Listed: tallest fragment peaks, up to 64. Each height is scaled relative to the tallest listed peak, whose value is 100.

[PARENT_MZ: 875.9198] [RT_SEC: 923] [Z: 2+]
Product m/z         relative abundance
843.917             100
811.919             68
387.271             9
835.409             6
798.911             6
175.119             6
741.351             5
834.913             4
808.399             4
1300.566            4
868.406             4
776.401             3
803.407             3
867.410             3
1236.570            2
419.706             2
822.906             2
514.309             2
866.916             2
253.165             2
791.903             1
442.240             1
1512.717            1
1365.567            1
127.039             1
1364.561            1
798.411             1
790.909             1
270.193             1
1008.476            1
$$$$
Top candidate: LRASNAM(+15.99)M(+15.99)NNNDLVR (low)
Measured neutral mass: 1749.825 Da
Interpreted peaks: 175.119 is y1; 253.165 is b2-NH3; 270.193 is b2; 387.271 is y3; 843.917 is precursor-CH4SO 2+; 866.916 is precursor-H2O 2+; 867.410 is precursor-NH3 2+; 1300.566 is b12-CH4SO; 1364.561 is b12; 1365.567 is b12 isotope; 1512.717 is b14-CH4SO

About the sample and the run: The sample was obtained from Homo sapiens. Sample conditions: material: right atrium biopsy; clinical group: mitral valve regurgitation; fraction: 3. Enzyme used for proteolysis: trypsin. Instrument: Q Exactive, HCD.